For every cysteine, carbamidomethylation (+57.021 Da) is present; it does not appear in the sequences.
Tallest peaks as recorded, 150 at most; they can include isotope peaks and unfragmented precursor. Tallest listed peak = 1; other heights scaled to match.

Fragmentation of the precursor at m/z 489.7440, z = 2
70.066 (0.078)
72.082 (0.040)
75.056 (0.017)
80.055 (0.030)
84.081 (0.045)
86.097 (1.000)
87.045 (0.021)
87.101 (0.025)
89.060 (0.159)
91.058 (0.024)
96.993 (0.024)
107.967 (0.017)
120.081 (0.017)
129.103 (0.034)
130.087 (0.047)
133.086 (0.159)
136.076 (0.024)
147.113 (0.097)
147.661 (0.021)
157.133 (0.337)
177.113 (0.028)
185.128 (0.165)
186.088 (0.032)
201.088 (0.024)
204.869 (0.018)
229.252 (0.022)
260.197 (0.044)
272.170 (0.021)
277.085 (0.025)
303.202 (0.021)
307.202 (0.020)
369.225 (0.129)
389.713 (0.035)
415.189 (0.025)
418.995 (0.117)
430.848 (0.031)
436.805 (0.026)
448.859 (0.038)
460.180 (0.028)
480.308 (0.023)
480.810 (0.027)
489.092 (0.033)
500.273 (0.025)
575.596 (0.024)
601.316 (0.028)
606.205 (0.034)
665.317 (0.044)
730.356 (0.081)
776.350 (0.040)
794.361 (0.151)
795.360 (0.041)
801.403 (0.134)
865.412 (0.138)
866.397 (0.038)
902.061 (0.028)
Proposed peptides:
#1 LAEM[Oxidation]EEIK: 99%
Modifications: oxidation on M4 | Precursor error: -0.5 ppm | Share of listed intensity explained: 58% | Bonds covered: 4 of 7 | Protein: Early endosome antigen 1 (Eea1, Q8BL66) | Organism: Mus musculus | Observed mass: 977.473 Da
Peak identities: 147.113 y1, 260.197 y2, 665.317 y5, 794.361 y6, 185.128 b2, 129.103 y1-H2O, 130.087 y1-NH3, 500.273 y4-H2O, 601.316 y5-CH4SO, 776.350 y6-H2O, 801.403 y7-CH4SO, 157.133 a2, 201.088 internal AE, 277.085 internal EM[Oxidation], 84.081 Imm-K-NH3, 86.097 Imm-L/I, 87.101 Imm-L/I isotope, 795.360 y6 isotope

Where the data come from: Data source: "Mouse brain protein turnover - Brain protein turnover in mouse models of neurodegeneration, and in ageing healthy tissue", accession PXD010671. The sample originates from Mus musculus. Conditions of this sample: medium: heavy lysine (13C6-lysine) diet. Cleavage enzyme: trypsin. Run on Q Exactive, fragmented with HCD.